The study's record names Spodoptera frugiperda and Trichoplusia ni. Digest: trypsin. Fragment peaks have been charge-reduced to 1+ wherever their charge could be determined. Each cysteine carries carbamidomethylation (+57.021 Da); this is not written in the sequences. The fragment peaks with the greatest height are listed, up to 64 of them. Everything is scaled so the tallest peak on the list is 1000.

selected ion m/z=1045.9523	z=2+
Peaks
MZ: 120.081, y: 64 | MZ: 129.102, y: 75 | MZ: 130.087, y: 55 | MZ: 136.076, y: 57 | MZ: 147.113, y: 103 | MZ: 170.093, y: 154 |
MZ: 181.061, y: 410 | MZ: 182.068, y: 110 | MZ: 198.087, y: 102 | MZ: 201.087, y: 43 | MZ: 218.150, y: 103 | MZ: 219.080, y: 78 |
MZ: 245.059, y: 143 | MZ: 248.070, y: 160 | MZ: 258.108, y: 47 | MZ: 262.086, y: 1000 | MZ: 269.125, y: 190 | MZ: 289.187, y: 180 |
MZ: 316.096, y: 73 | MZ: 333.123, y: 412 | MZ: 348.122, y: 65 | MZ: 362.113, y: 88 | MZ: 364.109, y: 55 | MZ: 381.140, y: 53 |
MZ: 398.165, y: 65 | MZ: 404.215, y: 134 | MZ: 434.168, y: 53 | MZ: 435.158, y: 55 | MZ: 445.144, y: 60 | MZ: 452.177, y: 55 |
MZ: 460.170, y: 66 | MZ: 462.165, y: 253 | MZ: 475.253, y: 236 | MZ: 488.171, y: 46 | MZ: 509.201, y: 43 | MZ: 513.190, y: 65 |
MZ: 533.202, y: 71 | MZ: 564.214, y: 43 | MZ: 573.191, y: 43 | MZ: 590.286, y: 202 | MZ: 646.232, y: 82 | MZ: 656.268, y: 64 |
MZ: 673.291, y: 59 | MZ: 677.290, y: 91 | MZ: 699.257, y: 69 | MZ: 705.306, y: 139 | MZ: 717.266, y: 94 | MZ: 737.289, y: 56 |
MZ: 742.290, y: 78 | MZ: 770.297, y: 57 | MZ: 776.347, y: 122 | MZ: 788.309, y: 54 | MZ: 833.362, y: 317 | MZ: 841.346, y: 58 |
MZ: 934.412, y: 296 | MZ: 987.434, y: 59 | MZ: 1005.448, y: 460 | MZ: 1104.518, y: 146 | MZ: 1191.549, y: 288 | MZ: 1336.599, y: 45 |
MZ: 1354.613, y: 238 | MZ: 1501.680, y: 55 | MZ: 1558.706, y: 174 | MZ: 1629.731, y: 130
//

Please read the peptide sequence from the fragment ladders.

The precursor m/z of 1045.9523 at charge 2+ translates to a neutral mass of 2089.890 Da.

From the C-terminus, the y series, with water plus one proton (19.018) as its origin:
y1 147.113: +128.095 = K
y2 218.150: +71.037 = A
y3 289.187: +71.037 = A
y4 404.215: +115.028 = D
y5 475.253: +71.038 = A
y7 705.306: +230.053 = perhaps D + D
y8 776.347: +71.041 = A
y9 833.362: +57.015 = G
y10 934.412: +101.050 = T
y11 1005.448: +71.036 = A
y12 1104.518: +99.070 = V
y13 1191.549: +87.031 = S
y14 1354.613: +163.064 = Y
y15 1501.680: +147.067 = F
y16 1558.706: +57.026 = G
y17 1629.731: +71.025 = A
Last y ion to whole peptide (MH+): 461.17 = unidentified residues

Here is the b series, read from the N-terminus and starting from a proton (1.007):
b2 262.086: +261.079 = a mass that would fit C(+57.02) + T, or M(+15.99) + N
b3 333.123: +71.037 = A
b4 462.165: +129.042 = E
b5 533.202: +71.037 = A
b7 737.289: +204.087 = a mass that would fit F + G

Together the steps give <261.079>AEAGFYSVATGA<230.053>ADAAK, with each open stretch written as its mass.

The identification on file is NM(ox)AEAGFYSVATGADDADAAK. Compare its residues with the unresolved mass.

261.079: NM(ox), 261.078 by calculation
230.053: DD, 230.054 by calculation
Total: 2089.890 Da calculated, 2089.890 Da from the precursor.

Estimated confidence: very strong, 99%
Peaks accounted for:
| m/z | ion |
|---|---|
| 262.09 | b2 |
| 1005.45 | y11 |
| 333.12 | b3 |
| 833.36 | y9 |
| 934.41 | y10 |
| 1191.55 | y13 |
| 462.17 | b4 |
| 1354.61 | y14 |
| 475.25 | y5 |
| 269.13 | b3-64 |
| 289.19 | y3 |
| 1558.71 | y16 |
| 1104.52 | y12 |
| 245.06 | b2-17 |
| 705.31 | y7 |
| 404.22 | y4 |
| 1629.73 | y17 |
| 776.35 | y8 |
| 147.11 | y1 |
| 218.15 | y2 |
| 198.09 | b2-64 |
| 219.08 | M(ox)A internal |
| 129.10 | y1-18 |
| 316.10 | b3-17 |
| 533.20 | b5 |
| 348.12 | M(ox)AE internal |
| 398.17 | b4-64 |
| 120.08 | imm(F) |
| 445.14 | b4-17 |
| 673.29 | b7-64 |
| 987.43 | y11-18 |
| 136.08 | imm(Y) |
| 737.29 | b7 |
| 1501.68 | y15 |
| 130.09 | y1-17 |
| 434.17 | a4 |
| 258.11 | EAG internal |
| 1336.60 | y14-18 |
| 201.09 | AE internal |